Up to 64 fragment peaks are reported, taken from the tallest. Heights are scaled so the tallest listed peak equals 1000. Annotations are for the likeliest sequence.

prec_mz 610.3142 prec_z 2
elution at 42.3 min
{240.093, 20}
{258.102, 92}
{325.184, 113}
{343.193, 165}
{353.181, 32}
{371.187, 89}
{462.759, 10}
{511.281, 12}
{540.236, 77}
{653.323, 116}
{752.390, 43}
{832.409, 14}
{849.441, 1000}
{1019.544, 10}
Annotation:
- y7, 849.441
- a4, 343.193
- y5, 653.323
- b3, 258.102
- b4, 371.187
- y4, 540.236
- y6, 752.390
- b4-H2O, 353.181
- b3-H2O, 240.093
- y7-NH3, 832.409
- y9, 1019.544
Sequences that fit:
- EAGIPVISYDR 99%
Modifications: none; Monoisotopic mass: 1218.6245 Da; Matched intensity: 92%; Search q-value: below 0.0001; Residues the ladder does not order: E1-A2, S8-R11

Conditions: The digesting enzyme was trypsin.